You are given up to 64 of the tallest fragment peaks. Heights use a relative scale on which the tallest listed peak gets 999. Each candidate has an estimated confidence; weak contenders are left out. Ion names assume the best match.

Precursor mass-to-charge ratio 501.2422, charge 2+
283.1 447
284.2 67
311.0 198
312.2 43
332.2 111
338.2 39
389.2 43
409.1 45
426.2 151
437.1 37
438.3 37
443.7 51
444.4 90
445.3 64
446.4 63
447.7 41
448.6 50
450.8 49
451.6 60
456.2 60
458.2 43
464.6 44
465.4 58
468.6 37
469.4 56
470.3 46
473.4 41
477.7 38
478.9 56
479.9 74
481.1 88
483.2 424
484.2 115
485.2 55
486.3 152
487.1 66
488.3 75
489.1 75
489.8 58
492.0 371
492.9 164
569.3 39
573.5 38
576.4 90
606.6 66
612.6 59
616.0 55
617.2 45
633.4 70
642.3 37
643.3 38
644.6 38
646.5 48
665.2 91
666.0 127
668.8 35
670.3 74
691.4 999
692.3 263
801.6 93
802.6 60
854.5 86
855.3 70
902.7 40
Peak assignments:
283.1  a2
311.0  b2
332.2  y3
426.2  b3
492.0  p-H2O^2
576.4  y5
670.3  b5
691.4  y6
692.3  y6 13C
854.5  y7
Top hit: FYDMIGQK
Confidence in the match: 99%
Close rivals: none found
Modifications: none
Formula: C46H68N10O13S
Calculated mass: 1000.4688 Da
Observed mass: 1000.470 Da

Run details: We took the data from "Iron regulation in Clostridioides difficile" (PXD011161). Sample species: Clostridioides difficile 050-P50-2011. The study examines how Clostridioides difficile adapts to iron limitation and what role the ferric uptake regulator Fur plays, using transcriptomics, proteomics and metabolomics. Wild type and a fur mutant were grown in minimal medium with low (0.2 µM) or high (15 µM) iron and harvested in exponential phase. Sample details: material: cells (cytoplasmic proteome); genotype: wild type; treatment: high iron; dose: 15 µM iron; time: exponential growth phase; medium: Clostridium difficile minimal medium (CDMM). Peptides were produced with trypsin as the protease. Tandem mass spectra were obtained on LTQ Orbitrap Elite by means of CID fragmentation. Expect fragment mass errors of up to 0.5 m/z.